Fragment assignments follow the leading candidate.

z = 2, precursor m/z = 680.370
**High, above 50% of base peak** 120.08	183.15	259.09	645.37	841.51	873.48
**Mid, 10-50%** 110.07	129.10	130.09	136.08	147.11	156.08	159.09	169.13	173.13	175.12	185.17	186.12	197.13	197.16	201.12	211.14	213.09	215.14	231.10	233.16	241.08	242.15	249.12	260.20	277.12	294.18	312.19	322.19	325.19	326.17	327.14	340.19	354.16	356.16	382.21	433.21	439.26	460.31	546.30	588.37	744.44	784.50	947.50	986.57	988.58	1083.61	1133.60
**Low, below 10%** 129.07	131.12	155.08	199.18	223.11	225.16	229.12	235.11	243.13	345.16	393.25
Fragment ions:
175.12,y1
433.21,y4
546.30,y5
645.37,y6
744.44,y7
873.48,y8
986.57,y9
1083.61,y10
277.12,b2
356.16,b3-H2O
249.12,a2
340.19,int PLE
439.26,int PLEV
120.08,immonium F
Interpretation: EFPLEVVLSNGR, secure
Intensity explained: 35% | Bonds covered: 8 of 11 | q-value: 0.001 | Precursor neutral mass: 1358.725 Da | Order taken from the database: E1-F2, S9-G11

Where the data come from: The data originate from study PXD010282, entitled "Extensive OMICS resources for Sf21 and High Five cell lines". Species in the dataset: Spodoptera frugiperda and Trichoplusia ni. Conditions of this sample: strain: Sf21; material: cells; extract: tryptic peptides, high pH reversed-phase prefractionated; method: MaxQuant Andromeda peak list, HCD FTMS. Proteins were subjected to digestion with trypsin. Fragment peaks have been charge-reduced to 1+ wherever their charge could be determined.